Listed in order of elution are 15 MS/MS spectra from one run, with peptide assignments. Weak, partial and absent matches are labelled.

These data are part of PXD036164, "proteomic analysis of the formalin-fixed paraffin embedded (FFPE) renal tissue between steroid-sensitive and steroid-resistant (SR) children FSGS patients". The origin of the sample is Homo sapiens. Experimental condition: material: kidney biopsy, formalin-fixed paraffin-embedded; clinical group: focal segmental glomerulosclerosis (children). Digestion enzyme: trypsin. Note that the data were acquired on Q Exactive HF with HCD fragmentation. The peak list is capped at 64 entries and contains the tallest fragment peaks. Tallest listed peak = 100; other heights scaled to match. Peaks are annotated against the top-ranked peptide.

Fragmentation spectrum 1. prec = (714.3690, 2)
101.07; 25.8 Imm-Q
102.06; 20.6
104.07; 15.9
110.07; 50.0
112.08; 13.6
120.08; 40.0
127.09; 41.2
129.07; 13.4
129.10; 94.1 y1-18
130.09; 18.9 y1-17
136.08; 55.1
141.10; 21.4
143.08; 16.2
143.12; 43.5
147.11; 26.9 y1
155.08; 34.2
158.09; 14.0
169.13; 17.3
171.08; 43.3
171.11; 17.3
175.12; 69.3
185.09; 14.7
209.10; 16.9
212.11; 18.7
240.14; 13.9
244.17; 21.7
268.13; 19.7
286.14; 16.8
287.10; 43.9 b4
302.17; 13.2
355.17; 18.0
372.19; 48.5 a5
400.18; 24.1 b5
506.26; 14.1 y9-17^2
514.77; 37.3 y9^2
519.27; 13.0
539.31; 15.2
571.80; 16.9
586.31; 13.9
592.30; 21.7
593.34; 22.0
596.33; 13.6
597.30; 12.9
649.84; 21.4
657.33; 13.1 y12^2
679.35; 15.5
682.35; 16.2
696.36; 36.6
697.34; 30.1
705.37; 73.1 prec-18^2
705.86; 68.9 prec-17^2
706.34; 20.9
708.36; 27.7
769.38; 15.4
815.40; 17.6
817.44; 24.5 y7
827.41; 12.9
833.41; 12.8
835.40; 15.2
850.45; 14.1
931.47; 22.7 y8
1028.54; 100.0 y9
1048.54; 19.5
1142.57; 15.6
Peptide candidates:
* GGGDLPNSQE[Methyl]ALQK (prob. 0.35)
Neutral mass: 1426.723 Da

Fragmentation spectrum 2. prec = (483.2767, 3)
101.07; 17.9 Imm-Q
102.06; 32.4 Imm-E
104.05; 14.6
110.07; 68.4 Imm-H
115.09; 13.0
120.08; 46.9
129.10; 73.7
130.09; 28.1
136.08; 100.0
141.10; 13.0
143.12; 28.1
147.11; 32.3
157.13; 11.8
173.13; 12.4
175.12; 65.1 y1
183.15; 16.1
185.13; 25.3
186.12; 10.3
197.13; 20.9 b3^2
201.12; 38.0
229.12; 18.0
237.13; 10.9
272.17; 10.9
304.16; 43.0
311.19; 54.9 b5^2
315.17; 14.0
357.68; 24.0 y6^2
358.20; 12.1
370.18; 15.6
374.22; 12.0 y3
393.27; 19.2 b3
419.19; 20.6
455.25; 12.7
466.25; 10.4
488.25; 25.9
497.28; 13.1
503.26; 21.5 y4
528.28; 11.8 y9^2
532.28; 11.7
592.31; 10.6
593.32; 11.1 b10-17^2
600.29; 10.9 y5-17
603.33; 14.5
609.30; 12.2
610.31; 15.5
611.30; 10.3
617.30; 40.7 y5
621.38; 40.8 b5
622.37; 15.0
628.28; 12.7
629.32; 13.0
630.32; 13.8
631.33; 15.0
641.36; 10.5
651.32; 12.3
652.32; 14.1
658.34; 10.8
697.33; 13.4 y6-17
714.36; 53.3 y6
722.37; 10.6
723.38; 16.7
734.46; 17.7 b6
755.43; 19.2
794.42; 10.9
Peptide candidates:
* K[Methyl]IHIDLPNEQAR (prob. 0.65)
* KIHID[Methyl]LPNEQAR (prob. 0.10)
Neutral mass: 1446.808 Da

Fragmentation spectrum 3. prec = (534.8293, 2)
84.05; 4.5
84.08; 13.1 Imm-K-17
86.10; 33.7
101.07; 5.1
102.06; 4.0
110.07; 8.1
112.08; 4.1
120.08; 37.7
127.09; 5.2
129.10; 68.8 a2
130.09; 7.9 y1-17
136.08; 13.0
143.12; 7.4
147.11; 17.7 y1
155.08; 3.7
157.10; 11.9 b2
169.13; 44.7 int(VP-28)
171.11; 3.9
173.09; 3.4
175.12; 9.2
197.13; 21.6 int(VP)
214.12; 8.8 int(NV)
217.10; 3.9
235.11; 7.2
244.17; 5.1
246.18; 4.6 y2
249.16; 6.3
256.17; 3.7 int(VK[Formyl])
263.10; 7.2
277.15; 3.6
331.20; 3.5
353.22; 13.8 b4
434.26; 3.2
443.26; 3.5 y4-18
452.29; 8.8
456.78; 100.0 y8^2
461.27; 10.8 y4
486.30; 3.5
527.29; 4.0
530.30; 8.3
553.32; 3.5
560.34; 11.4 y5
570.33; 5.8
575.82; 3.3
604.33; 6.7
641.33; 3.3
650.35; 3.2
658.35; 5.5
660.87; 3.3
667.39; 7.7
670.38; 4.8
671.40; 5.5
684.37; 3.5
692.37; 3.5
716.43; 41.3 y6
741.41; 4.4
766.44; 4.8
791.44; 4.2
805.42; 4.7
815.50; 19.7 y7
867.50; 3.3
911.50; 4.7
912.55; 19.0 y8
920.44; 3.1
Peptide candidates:
* GVPVK[Formyl]VTNVK (prob. 0.90)
Precursor error: +9.5 ppm
Neutral mass: 1067.644 Da

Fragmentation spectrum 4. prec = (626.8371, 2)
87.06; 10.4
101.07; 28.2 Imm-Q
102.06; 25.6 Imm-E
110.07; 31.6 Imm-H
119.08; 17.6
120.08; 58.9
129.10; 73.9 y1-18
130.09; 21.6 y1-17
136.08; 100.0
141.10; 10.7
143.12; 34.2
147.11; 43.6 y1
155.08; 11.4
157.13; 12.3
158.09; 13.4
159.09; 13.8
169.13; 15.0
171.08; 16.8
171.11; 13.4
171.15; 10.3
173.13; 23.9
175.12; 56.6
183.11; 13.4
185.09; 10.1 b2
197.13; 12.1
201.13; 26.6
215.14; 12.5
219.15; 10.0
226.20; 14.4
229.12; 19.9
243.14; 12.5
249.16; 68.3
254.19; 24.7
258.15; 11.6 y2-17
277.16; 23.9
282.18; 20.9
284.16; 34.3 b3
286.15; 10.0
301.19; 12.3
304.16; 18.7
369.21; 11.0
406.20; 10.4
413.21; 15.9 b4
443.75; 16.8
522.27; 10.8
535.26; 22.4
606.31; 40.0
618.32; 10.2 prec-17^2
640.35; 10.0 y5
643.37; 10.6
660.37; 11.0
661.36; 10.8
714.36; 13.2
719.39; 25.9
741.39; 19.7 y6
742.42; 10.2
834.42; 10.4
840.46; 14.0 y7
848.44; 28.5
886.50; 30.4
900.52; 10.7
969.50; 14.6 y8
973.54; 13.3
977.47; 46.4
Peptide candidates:
* [Formyl]-GVVEVTHDLQK (prob. 0.75)
Neutral mass: 1251.660 Da

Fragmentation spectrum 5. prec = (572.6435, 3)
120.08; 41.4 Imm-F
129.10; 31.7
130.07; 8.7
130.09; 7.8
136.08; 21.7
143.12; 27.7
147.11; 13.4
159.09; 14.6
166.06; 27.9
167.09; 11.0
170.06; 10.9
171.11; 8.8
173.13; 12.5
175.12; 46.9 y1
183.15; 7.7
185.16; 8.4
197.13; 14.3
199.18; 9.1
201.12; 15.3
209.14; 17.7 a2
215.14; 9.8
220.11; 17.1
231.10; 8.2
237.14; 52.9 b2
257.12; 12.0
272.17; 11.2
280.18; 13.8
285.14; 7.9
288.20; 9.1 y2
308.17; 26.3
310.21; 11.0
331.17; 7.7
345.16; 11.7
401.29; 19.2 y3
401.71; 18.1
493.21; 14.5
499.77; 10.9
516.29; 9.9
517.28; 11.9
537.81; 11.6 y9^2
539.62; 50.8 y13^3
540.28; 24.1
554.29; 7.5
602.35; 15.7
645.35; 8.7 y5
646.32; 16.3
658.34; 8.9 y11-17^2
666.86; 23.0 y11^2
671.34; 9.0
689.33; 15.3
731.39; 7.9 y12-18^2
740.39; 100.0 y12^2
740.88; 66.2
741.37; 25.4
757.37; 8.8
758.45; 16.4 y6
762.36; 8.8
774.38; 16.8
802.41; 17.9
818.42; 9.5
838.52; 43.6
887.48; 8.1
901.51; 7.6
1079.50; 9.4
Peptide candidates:
* VHFEESSK[Methyl]LEDLLR (prob. 0.85)
Precursor error: +11.5 ppm
Neutral mass: 1714.909 Da

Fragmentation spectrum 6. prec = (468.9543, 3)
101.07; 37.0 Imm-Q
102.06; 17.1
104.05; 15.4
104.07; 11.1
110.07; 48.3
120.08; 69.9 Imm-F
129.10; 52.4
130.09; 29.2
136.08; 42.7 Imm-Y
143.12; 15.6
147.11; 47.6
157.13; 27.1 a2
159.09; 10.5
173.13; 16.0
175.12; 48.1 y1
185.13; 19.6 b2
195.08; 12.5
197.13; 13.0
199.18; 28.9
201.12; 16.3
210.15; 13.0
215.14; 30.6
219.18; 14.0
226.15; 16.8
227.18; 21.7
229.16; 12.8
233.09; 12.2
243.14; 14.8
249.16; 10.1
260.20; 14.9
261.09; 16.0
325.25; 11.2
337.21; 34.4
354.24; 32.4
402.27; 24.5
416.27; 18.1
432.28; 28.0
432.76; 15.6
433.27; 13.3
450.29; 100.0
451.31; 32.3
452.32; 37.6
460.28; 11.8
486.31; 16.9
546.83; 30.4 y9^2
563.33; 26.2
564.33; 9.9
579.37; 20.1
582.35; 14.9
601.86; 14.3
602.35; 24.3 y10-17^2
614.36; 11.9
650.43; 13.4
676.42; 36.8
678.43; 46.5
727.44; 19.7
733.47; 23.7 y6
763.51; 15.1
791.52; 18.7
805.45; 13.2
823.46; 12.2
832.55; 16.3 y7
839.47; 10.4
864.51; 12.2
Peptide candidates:
* LAQPYVGVFLK[Methyl]R (prob. 0.35)
Neutral mass: 1403.841 Da

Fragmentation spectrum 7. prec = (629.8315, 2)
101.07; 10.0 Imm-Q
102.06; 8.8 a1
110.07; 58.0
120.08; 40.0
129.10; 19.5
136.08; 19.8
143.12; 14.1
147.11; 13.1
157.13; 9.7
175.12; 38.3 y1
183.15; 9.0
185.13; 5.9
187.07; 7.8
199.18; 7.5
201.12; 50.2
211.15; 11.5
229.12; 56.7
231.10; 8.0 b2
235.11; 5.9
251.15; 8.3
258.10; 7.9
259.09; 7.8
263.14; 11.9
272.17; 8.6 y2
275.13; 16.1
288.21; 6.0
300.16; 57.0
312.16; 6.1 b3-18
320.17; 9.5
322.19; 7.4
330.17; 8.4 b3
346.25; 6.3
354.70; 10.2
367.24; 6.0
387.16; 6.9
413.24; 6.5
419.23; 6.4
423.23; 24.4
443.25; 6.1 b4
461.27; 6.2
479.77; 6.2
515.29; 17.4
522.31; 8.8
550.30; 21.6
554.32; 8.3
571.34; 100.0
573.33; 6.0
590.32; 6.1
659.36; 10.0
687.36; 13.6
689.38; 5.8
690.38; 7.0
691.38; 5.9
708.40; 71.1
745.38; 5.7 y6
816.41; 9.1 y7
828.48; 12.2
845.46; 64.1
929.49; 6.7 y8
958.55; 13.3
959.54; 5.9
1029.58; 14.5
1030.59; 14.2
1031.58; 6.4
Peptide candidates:
* [Formyl]-TTVLAMDQVPR (prob. 0.35)
Neutral mass: 1257.648 Da

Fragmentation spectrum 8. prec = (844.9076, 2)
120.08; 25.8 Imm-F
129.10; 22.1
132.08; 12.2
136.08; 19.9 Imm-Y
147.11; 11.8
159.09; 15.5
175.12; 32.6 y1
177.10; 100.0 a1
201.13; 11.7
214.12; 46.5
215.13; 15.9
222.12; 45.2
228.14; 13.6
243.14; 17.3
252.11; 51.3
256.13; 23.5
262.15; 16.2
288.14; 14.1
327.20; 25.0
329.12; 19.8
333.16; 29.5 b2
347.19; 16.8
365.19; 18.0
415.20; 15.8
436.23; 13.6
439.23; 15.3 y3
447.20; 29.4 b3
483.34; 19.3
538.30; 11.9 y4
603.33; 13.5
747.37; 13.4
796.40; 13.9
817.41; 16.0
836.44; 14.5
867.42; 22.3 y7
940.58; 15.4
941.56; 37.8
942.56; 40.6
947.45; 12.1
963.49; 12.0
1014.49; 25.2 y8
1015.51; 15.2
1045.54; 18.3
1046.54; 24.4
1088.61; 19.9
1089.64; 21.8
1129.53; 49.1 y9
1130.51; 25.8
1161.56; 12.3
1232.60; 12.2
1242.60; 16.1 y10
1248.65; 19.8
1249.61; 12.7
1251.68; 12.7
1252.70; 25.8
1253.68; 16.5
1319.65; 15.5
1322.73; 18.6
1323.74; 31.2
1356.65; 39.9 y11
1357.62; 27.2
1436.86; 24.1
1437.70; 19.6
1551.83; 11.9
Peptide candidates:
* [Carbamidomethyl]-FQNIDFAEEVYTR (prob. 0.70)
Neutral mass: 1687.801 Da

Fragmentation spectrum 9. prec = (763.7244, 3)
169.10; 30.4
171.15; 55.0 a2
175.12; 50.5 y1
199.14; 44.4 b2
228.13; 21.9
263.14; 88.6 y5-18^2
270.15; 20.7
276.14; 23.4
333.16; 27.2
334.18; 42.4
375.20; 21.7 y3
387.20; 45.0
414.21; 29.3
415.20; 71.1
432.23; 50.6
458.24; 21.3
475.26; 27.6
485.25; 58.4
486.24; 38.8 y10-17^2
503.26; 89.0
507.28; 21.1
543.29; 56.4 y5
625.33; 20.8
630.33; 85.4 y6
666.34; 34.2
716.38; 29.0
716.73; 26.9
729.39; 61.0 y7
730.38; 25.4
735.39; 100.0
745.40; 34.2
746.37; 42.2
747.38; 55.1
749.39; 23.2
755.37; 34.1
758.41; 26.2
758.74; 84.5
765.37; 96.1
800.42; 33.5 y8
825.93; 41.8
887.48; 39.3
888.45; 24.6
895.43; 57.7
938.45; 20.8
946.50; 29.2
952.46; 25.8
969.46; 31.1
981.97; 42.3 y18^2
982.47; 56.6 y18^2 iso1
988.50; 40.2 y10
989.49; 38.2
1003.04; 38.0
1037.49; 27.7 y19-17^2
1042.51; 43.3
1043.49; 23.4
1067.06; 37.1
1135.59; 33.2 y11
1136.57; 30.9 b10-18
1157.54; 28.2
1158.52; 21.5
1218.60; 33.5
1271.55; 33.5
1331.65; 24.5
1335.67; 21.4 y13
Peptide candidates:
* VVQPMFN[Deamidated]HSIFTSAVSPAAER (prob. 0.80)
Neutral mass: 2288.151 Da

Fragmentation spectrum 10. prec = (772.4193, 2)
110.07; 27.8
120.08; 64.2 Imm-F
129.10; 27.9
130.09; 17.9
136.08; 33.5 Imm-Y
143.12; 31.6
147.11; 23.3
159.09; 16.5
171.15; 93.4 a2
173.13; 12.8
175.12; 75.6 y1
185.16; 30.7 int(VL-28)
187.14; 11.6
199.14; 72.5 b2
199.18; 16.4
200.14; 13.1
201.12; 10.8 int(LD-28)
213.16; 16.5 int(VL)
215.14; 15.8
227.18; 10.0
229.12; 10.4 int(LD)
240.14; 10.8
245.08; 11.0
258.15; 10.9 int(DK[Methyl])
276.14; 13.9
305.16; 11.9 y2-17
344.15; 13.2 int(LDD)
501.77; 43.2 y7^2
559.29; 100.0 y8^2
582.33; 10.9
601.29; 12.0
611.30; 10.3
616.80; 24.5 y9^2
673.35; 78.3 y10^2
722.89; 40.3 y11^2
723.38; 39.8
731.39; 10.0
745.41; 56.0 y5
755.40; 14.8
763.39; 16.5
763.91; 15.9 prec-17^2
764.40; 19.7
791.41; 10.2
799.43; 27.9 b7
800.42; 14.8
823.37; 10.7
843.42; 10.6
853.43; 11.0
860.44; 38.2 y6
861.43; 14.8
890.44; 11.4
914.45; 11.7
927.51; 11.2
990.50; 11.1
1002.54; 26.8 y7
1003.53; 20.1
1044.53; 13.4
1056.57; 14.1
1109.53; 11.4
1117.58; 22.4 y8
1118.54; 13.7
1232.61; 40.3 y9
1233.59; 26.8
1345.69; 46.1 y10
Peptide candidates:
* VVLDDK[Methyl]DYFLFR (prob. 0.90)
Precursor error: +10.2 ppm
Neutral mass: 1542.824 Da

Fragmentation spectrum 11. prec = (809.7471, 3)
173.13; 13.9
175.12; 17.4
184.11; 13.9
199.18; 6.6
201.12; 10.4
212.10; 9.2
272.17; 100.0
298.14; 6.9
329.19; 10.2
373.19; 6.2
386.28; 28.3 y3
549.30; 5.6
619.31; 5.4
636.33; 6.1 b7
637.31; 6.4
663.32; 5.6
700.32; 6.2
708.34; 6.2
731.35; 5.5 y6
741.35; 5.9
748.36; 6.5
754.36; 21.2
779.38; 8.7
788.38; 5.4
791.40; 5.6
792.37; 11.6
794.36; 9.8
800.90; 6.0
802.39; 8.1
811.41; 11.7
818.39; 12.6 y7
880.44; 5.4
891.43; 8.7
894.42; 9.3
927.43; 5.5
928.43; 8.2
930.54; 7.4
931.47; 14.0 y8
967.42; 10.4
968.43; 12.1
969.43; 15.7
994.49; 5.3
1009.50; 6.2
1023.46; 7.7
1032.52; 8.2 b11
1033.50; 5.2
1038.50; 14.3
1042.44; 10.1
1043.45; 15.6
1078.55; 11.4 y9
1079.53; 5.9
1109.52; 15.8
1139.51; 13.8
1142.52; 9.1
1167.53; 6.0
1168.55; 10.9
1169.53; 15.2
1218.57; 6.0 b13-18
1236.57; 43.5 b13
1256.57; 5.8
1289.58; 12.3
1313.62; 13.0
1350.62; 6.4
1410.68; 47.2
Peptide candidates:
* IPEAPAGPPSDFGLFLSDDDPK[Methyl]K (prob. 0.35)
Neutral mass: 2426.219 Da

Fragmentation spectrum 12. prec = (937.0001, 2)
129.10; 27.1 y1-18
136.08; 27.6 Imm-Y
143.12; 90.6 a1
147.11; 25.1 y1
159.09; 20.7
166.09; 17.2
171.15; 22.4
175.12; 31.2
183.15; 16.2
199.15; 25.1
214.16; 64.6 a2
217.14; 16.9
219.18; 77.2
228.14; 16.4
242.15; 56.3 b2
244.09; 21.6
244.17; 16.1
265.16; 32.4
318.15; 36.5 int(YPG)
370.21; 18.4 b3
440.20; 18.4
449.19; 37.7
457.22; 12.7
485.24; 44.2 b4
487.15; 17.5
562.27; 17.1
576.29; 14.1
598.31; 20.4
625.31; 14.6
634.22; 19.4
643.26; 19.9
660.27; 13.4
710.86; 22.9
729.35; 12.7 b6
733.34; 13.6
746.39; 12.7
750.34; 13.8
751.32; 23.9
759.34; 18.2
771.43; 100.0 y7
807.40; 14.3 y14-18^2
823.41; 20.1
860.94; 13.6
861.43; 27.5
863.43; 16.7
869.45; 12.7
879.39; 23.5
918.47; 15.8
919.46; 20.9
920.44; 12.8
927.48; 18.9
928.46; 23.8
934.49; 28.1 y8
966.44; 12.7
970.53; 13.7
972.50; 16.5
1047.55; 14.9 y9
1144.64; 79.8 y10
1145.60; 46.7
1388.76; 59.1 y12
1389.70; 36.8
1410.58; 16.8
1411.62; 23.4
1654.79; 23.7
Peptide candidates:
* [Carbamidomethyl]-LAQDPFPLYPGEVLEK (prob. 0.75)
Neutral mass: 1871.986 Da

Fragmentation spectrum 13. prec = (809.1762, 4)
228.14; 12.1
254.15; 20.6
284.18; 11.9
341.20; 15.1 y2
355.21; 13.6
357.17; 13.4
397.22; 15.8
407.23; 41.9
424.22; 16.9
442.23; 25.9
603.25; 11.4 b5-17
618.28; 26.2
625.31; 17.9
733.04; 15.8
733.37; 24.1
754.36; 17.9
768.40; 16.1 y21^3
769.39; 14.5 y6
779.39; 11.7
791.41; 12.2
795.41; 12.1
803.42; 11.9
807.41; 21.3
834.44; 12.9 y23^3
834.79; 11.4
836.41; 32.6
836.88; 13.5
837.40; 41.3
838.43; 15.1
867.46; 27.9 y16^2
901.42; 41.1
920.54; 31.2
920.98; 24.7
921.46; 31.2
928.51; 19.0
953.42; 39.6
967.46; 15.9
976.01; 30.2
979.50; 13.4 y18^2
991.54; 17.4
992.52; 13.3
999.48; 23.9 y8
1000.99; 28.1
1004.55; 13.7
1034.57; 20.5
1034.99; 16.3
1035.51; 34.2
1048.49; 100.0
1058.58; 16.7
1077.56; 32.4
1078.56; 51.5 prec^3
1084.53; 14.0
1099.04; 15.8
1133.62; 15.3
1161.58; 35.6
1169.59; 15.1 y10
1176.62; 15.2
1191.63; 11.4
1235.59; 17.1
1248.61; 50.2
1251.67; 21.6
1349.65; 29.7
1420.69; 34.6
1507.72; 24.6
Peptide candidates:
* LDYNNIPTVVFSHPPIGTVGLTEDEAIH[Carbamidomethyl]K (prob. 0.25)
* LDYNNIPTVVFSHPPIGTVGLTEDE[Carbamidomethyl]AIHK (prob. 0.05)
* LDYNNIPTVVFSHPPIGTVGLTED[Carbamidomethyl]EAIHK (prob. 0.05)
Neutral mass: 3232.676 Da

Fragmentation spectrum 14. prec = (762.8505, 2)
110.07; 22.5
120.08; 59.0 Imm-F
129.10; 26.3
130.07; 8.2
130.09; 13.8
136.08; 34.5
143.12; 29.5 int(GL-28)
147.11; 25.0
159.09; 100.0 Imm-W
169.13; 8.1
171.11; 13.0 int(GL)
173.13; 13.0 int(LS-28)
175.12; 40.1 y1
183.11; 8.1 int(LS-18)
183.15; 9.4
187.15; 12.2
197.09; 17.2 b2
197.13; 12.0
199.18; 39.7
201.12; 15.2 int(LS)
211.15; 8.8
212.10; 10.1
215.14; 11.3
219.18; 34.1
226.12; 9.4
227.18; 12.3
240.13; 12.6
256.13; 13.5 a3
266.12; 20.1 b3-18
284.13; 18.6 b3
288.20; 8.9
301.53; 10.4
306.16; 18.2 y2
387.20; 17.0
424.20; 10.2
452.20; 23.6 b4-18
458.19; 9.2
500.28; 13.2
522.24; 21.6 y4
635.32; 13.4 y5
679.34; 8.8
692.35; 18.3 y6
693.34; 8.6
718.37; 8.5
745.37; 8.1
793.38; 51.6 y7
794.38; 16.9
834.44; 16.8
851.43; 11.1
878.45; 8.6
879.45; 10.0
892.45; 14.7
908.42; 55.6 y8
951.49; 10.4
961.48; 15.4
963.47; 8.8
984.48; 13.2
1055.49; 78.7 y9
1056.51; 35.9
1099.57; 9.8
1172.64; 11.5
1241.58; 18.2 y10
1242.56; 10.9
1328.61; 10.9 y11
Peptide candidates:
* [Formyl]-APSWFDTGLSEMR (prob. 0.85)
Precursor error: +9.8 ppm
Neutral mass: 1523.686 Da

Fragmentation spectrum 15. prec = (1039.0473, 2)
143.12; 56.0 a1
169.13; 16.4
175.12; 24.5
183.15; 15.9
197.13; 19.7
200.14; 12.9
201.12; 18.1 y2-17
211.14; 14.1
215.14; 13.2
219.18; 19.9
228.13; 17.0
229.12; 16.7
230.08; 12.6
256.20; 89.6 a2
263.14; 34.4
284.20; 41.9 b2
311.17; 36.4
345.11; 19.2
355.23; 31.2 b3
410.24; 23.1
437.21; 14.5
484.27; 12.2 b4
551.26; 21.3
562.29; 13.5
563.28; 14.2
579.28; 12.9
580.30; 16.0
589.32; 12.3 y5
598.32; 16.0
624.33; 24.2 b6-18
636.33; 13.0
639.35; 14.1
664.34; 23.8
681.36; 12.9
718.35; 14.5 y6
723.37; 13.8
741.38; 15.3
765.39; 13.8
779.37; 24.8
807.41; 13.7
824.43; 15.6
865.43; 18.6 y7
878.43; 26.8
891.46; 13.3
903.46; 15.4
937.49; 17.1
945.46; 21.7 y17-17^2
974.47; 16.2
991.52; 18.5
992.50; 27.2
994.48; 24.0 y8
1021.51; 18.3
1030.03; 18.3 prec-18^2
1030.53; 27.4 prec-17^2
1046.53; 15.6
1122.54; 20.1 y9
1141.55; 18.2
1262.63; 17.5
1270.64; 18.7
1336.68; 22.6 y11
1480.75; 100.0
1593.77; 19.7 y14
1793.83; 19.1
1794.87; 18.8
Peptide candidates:
* [Carbamidomethyl]-LIAEGTVTLQEFEEEIAK (prob. 0.70)
Neutral mass: 2076.080 Da